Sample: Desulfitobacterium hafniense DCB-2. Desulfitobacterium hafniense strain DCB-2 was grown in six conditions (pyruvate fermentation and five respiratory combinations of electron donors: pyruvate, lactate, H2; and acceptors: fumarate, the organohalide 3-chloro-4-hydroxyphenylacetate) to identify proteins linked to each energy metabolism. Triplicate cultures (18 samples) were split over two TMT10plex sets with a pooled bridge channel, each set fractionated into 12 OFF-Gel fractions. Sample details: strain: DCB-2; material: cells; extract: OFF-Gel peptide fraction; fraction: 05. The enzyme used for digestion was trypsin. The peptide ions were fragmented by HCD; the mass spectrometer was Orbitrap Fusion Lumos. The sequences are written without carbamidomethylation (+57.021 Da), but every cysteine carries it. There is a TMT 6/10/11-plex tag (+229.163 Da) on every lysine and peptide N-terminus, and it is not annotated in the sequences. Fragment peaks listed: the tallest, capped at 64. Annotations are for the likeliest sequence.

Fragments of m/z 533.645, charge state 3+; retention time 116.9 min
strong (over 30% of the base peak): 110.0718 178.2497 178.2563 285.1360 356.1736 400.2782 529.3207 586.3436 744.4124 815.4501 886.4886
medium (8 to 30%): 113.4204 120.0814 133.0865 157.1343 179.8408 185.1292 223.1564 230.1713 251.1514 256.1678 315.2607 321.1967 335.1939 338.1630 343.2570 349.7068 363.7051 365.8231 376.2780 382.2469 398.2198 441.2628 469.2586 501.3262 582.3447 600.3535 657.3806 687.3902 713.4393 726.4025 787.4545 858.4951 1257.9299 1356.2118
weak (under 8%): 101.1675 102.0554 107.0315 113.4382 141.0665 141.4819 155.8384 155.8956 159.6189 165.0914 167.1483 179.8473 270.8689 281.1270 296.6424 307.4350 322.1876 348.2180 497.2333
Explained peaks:
382.2469,y3 +HLL
600.3535,y5 +AF
713.4393,y6 +I
343.2570,b1 +L
400.2782,b2 +G
529.3207,b3 +E
586.3436,b4 +G
687.3902,b5 +T
744.4124,b6 +G
815.4501,b7 +A
886.4886,b8 +A
726.4025,b6-H2O
315.2607,a1
501.3262,a3
787.4545,a7
858.4951,a8
157.1343,AI-CO internal
185.1292,AI internal
223.1564,HL-CO internal
251.1514,HL internal
256.1678,AAI internal
285.1360,FH internal
356.1736,AFH internal
398.2198,FHL internal
469.2586,IAFH internal
102.0554,immonium E
110.0718,immonium H
120.0814,immonium F
230.1713,intact tag
Candidates:
1) LGEGTGAAIAFHLL | 99%
Modified residues: only the fixed ones
Theoretical neutral mass: 1597.9031 Da
Backbone bonds with an ion: 10 of 13
Protein's organism: Desulfitobacterium hafniense
Termini: one end was not made by the enzyme
Order taken from the database: A10-F11, H12-L14